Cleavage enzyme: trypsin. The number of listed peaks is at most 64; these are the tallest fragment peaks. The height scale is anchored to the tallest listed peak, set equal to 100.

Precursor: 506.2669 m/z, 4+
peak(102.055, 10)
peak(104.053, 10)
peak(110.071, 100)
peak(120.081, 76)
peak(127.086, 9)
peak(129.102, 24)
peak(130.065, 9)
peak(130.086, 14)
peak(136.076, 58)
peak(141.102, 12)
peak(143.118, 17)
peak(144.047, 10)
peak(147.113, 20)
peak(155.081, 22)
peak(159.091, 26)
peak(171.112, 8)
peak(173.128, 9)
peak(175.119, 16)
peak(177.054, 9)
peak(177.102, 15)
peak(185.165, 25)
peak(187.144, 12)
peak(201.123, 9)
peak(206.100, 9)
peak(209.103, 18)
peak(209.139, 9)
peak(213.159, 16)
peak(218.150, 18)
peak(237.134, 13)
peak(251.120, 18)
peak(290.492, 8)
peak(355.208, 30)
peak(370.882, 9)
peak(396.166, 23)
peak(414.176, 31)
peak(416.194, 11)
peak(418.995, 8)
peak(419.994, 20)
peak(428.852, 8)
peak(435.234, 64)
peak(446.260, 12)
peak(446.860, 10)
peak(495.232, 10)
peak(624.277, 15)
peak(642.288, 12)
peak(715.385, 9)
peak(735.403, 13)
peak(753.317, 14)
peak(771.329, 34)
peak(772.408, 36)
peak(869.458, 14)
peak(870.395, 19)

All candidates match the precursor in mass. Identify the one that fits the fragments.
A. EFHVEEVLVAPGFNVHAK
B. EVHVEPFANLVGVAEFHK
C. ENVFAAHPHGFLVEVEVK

Answer: A

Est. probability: 99%
Fragment assignments:
147.113,y_1
218.150,y_2
355.208,y_3
715.385,y_6
772.408,y_7
869.458,y_8
435.234,y_8 2+
290.492,y_8 3+
414.176,b_3
642.288,b_5
771.329,b_6
870.395,b_7
129.102,y_1-H2O
130.086,y_1-NH3
201.123,y_2-NH3
396.166,b_3-H2O
495.232,b_4-H2O
624.277,b_5-H2O
753.317,b_6-H2O
102.055,a_1
127.086,internal PG-CO
143.118,internal VA-CO
155.081,internal PG
171.112,internal VA
185.165,internal VL-CO
209.103,internal HA
209.139,internal HV-CO
213.159,internal VL
237.134,internal HV
416.194,internal PGFN
110.071,immonium H
120.081,immonium F